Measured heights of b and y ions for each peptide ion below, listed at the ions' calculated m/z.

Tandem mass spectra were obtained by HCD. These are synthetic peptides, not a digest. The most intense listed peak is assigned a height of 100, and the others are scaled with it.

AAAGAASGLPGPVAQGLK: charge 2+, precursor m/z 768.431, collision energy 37
143.081 15 b2
147.113 7 y1
214.119 7 b3
260.197 3 y2
271.140 38 b4
317.218 9 y3
342.177 26 b5
413.214 6 b6
433.758 3 y9²⁺
445.277 15 y4
490.300 1 y10²⁺
516.314 30 y5
557.268 4 b8
615.382 2 y6
670.352 1 b9
712.435 17 y7
769.457 12 y8
866.509 100 y9
979.594 4 y10
1036.615 7 y11
1123.647 9 y12
1194.684 5 y13
1265.721 1 y14
1322.743 1 y15

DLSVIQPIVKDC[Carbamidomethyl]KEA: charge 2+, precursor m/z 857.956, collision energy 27
219.098 1 y2
229.118 15 b2
316.150 29 b3
347.193 5 y3
415.219 48 b4
507.223 12 y4
528.303 29 b5
530.279 8 y9²⁺
594.308 3 y10²⁺
622.250 6 y5
650.850 9 y11²⁺
656.361 10 b6
700.384 8 y12²⁺
743.900 13 y13²⁺
748.911 3 b13²⁺
750.345 18 y6
753.414 2 b7
800.442 7 y14²⁺
813.432 24 b14²⁺
866.498 1 b8
962.498 4 y8
965.567 3 b9
1059.550 100 y9
1187.609 14 y10
1208.688 7 b11
1300.693 18 y11
1368.719 2 b12
1399.761 1 y12

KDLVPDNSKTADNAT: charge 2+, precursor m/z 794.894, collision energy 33
120.066 3 y1
191.103 3 y2
244.129 83 b2
305.146 1 y3
357.213 39 b3
456.282 100 b4
553.334 1 b5
567.257 3 y11²⁺
585.312 2 b11²⁺
592.257 2 y6
616.791 1 y12²⁺
642.825 11 b12²⁺
668.361 5 b6
699.847 2 b13²⁺
720.352 7 y7
735.365 4 b14²⁺
782.404 2 b7
807.384 5 y8
869.436 2 b8
921.427 7 y9
1036.454 4 y10
1133.507 70 y11
1169.616 2 b11
1232.575 4 y12
1284.643 3 b12
1345.659 2 y13

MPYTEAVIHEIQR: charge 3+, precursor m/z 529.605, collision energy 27
175.119 8 y1
229.101 2 b2
341.685 14 y5²⁺
392.164 3 b3
398.227 13 y6²⁺
416.262 2 y3
447.761 4 y7²⁺
483.280 11 y8²⁺
545.304 17 y4
547.801 10 y9²⁺
598.325 45 y10²⁺
679.857 65 y11²⁺
682.363 23 y5
728.383 100 y12²⁺
795.447 19 y6
894.516 10 y7
1195.643 4 y10

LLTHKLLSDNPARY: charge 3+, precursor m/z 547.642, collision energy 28
182.081 6 y1
227.175 46 b2
253.640 42 y4²⁺
297.192 1 b5²⁺
310.661 7 y5²⁺
328.223 6 b3
338.182 3 y2
353.734 5 b6²⁺
409.219 10 y3
410.276 14 b7²⁺
411.691 3 y7²⁺
453.792 9 b8²⁺
465.282 3 b4
468.233 2 y8²⁺
506.272 100 y4
511.306 25 b9²⁺
524.775 1 y9²⁺
568.327 11 b10²⁺
588.822 17 y10²⁺
593.377 13 b5
616.854 1 b11²⁺
620.315 29 y5
652.372 1 b12²⁺
657.352 29 y11²⁺
706.461 7 b6
707.875 96 y12²⁺
735.342 12 y6
764.418 15 y13²⁺
819.545 3 b7
822.374 21 y7
906.577 2 b8
935.458 7 y8
1021.604 3 b9
1048.542 8 y9
1135.647 2 b10
1176.637 6 y10

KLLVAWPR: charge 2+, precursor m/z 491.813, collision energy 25
175.119 1 y1
242.186 17 b2
272.172 6 y2
314.682 1 y5²⁺
355.270 12 b3
371.224 1 y6²⁺
427.766 1 y7²⁺
454.339 12 b4
458.251 15 y3
525.376 6 b5
529.288 42 y4
628.357 45 y5
711.455 4 b6
741.441 100 y6
808.508 1 b7
854.525 57 y7

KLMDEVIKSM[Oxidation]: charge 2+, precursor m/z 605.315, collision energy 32
166.053 76 y1
242.186 58 b2
253.085 83 y2
373.227 15 b3
381.180 100 y3
488.254 20 b4
494.264 46 y4
522.792 10 b9²⁺
593.333 19 y5
617.296 14 b5
716.365 50 b6
722.375 18 y6
829.449 64 b7
837.402 28 y7
957.544 17 b8
968.443 57 y8
1044.576 6 b9
1081.527 20 y9

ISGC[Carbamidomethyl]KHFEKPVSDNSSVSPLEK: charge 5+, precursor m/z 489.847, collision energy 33
147.113 32 y1
201.123 20 b2
243.650 50 y4²⁺
258.145 38 b3
276.155 36 y2
287.166 21 y5²⁺
389.239 29 y3
428.557 3 b11³⁺
480.753 7 y9²⁺
486.292 100 y4
495.910 10 b13³⁺
533.924 4 b14³⁺
544.271 6 b9²⁺
546.270 3 b5
573.324 85 y5
592.798 3 b10²⁺
631.317 3 y12²⁺
642.332 12 b11²⁺
672.393 20 y6
683.329 4 b6
685.848 10 b12²⁺
743.361 6 b13²⁺
800.383 8 b14²⁺
830.398 4 b7
843.899 5 b15²⁺
887.415 7 b16²⁺